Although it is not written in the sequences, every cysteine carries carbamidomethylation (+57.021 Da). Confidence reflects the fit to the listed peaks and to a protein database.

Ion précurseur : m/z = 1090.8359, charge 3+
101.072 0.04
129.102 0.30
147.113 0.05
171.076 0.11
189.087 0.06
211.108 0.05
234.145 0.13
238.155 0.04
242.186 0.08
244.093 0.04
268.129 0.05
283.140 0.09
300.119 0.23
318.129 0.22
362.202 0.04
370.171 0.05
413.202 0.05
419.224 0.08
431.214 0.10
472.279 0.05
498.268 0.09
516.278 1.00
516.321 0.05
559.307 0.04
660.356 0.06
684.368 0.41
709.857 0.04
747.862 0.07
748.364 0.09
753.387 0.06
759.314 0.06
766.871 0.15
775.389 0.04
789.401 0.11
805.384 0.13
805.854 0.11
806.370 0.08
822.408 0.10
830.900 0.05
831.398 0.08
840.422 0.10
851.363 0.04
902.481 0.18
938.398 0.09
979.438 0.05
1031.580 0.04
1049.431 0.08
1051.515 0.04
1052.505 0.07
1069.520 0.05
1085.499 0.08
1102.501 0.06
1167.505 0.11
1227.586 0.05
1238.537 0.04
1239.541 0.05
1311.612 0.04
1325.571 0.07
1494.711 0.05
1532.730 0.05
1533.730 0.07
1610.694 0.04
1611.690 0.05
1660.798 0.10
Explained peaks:
m/z 101.072: immonium Q
m/z 129.102: y1-H2O
m/z 147.113: y1
m/z 171.076: b2-H2O
m/z 189.087: b2
m/z 234.145: y2
m/z 242.186: internal-LK
m/z 244.093: internal-DQ
m/z 283.140: internal-PGQ
m/z 300.119: b3-H2O
m/z 318.129: b3
m/z 362.202: y3
m/z 370.171: internal-PGQS
m/z 413.202: b4-H2O
m/z 419.224: y4
m/z 431.214: b4
m/z 472.279: internal-TELK
m/z 498.268: y5-H2O
m/z 516.278: y5
m/z 559.307: b5
m/z 660.356: b6
m/z 684.368: y7
m/z 753.387: y8-H3PO4
m/z 766.871: b13++
m/z 789.401: b7
m/z 805.854: y16++
m/z 830.900: b14++
m/z 831.398: b14++ iso1
m/z 840.422: y9-H3PO4
m/z 851.363: y8
m/z 902.481: b8
m/z 938.398: y9
m/z 1049.431: y10-NH3
m/z 1052.505: b19++
m/z 1069.520: y11-H3PO4
m/z 1167.505: y11
m/z 1227.586: y13-H3PO4
m/z 1238.537: y12
m/z 1239.541: y12 iso1
m/z 1325.571: y13
m/z 1532.730: b13
m/z 1533.730: b13 iso1
m/z 1610.694: y16
m/z 1611.690: y16 iso1
m/z 1660.798: b14
Possible identities:
#1 STELKTEIKEEEDQPSTSATQSS[Phospho]PAPGQSK | 98%
Modified residues: phosphorylation on S23 | Monoisotopic mass: 3269.4824 Da | Bond coverage: 20 of 29 | Residues whose order the peaks leave open: S1-T2, K9-D13, P15-T17, T20-Q21, P24-A25

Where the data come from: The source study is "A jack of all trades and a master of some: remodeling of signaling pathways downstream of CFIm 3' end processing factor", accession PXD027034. Species of origin: Homo sapiens. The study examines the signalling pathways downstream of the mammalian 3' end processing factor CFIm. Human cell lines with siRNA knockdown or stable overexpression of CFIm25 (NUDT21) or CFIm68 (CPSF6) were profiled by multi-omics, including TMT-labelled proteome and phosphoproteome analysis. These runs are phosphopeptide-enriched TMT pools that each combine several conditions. Sample details: material: cultured cells (cell line). Which instrument? Q Exactive HF.